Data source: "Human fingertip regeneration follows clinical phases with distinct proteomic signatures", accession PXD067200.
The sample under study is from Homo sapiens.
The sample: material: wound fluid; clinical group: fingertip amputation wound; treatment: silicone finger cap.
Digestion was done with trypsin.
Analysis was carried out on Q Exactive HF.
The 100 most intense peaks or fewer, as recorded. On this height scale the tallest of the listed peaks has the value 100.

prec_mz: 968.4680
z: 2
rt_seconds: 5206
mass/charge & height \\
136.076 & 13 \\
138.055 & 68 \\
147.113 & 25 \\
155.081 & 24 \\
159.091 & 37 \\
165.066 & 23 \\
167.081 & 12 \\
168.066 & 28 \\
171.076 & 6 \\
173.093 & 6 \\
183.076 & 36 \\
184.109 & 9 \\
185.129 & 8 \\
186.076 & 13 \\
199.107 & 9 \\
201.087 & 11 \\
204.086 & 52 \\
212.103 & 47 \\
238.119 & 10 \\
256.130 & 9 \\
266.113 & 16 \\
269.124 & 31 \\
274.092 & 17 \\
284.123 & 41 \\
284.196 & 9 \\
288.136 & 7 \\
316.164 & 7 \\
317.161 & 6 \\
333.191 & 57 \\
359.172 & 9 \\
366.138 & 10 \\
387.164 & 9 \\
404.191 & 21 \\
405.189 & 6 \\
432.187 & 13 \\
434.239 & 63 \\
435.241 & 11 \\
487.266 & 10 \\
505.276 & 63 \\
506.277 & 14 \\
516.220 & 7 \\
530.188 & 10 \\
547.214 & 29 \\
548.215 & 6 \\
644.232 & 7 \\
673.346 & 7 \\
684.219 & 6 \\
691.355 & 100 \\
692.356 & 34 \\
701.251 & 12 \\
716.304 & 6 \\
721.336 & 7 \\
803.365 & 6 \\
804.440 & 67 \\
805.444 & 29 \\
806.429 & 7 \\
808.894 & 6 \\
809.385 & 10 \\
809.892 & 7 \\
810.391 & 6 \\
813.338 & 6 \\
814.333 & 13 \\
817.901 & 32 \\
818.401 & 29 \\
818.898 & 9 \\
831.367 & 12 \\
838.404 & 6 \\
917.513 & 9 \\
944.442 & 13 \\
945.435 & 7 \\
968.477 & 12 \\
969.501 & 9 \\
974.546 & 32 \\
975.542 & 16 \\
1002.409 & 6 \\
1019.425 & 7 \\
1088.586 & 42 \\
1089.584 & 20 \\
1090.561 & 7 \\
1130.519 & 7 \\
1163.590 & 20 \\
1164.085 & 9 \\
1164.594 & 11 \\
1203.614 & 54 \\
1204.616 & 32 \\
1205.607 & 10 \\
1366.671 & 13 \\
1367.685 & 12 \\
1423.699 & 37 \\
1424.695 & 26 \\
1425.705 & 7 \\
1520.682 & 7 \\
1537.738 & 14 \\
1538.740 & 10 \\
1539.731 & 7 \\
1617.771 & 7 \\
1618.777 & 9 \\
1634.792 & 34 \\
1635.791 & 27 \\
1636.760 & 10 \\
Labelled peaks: 147.113 = y1 +K, 333.191 = y2 +W, 434.239 = y3 +T, 505.276 = y4 +A, 691.355 = y5 +W, 804.440 = y6 +I, 974.546 = y8 +GI, 1088.586 = y9 +N, 1203.614 = y10 +D, 1366.671 = y11 +Y, 1423.699 = y12 +G, 1537.738 = y13 +N, 1634.792 = y14 +P, 817.901 = y14++, 201.087 = b2 +[+42.0106]-AS, 316.164 = y2-NH3, 487.266 = y4-H2O, 673.346 = y5-H2O, 1617.771 = y14-NH3, 808.894 = y14-H2O++, 809.385 = y14-NH3++, 183.076 = b2-H2O, 284.123 = b3-H2O, 173.093 = a2, 184.109 = int(PN-CO), 199.107 = int(TP), 212.103 = int(PN), 269.124 = int(PNG), 284.196 = int(GII), 288.136 = int(TW), 359.172 = int(WAT), 432.187 = int(PNGY), 547.214 = int(PNGYD), 136.076 = imm(Y), 159.091 = imm(W), 435.241 = y3 13C, 506.277 = y4 13C, 548.215 = int(PNGYD) 13C, 692.356 = y5 13C, 805.444 = y6 13C, 809.892 = y14-NH3++ 13C, 810.391 = y14-NH3++ 13C2, 818.401 = y14++ 13C, 818.898 = y14++ 13C2, 975.542 = y8 13C, 1089.584 = y9 13C, 1204.616 = y10 13C, 1367.685 = y11 13C, 1424.695 = y12 13C, 1425.705 = y12 13C2, 1538.740 = y13 13C, 1539.731 = y13 13C2, 1618.777 = y14-NH3 13C, 1635.791 = y14 13C
Best match: [+42.0106]-ASTPNGYDNGIIWATWK - 0.85
Mods: acetylation on the N-terminus; Monoisotopic mass: 1934.9163 Da; Matched intensity: 69%; Cleavages seen: 14 of 16; Taxon: Homo sapiens; Residues whose order the peaks leave open: A1-S2, G10-I11